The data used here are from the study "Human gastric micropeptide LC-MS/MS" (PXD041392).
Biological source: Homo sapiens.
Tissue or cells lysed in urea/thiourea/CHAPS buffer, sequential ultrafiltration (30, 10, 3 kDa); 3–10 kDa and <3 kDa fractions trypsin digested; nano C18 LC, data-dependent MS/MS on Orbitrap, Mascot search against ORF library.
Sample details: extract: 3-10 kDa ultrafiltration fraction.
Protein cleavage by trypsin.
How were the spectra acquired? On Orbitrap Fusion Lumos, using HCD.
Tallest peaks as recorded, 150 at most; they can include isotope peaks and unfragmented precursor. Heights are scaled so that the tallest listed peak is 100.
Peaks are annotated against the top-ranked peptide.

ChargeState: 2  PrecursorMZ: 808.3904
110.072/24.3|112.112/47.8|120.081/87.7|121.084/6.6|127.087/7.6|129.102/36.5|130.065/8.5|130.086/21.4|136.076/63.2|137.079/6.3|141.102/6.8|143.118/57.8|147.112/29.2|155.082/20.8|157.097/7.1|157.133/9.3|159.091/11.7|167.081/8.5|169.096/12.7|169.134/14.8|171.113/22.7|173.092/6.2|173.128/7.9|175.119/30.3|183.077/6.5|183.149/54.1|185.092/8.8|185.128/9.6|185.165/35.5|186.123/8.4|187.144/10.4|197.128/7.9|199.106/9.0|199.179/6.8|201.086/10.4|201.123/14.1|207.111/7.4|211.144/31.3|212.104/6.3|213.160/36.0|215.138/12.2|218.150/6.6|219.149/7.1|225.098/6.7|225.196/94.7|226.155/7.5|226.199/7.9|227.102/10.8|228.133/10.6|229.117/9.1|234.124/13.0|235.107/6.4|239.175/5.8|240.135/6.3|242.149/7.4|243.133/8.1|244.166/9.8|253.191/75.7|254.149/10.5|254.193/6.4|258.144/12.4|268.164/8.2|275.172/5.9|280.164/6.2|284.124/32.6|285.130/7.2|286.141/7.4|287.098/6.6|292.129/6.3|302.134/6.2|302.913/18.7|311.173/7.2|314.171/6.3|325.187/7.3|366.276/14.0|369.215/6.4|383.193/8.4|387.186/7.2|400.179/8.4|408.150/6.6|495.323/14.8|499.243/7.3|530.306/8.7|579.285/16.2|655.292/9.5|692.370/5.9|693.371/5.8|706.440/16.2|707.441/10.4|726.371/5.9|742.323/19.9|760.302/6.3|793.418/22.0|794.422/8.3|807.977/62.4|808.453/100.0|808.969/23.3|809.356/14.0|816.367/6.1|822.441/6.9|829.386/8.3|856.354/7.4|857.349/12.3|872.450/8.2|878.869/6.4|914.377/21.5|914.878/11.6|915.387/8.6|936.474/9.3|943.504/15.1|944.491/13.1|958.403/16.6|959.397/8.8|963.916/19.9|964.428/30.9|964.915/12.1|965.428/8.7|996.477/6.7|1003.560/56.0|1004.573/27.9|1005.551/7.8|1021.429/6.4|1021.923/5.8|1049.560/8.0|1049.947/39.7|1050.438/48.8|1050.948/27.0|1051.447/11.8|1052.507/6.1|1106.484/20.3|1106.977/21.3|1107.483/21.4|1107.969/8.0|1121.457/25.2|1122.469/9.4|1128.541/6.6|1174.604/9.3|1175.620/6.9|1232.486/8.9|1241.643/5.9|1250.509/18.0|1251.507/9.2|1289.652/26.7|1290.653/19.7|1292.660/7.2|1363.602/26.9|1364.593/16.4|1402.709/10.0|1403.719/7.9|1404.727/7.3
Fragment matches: 147.11 is y1, 655.29 is y5, 742.32 is y6, 857.35 is y7, 958.40 is y8, 1121.46 is y9, 1250.51 is y10, 1363.60 is y11, 253.19 is b2, 366.28 is b3, 495.32 is b4, 129.10 is y1-H2O, 130.09 is y1-NH3, 258.14 is y2-H2O, 387.19 is y3-H2O, 1232.49 is y10-H2O, 112.11 is a1, 225.20 is a2, 136.08 is imm Y, 137.08 is imm Y M+1, 226.20 is a2 M+1, 254.19 is b2 M+1, 1122.47 is y9 M+1, 1251.51 is y10 M+1
Sequence: (+26)-LLLEYTDSSYEEK
P(correct): 85%
Competing matches: none
Monoisotopic mass: 1614.7665 Da | Precursor error: -0.1 ppm | Stretches of unproven order: L1-L2, S9-E12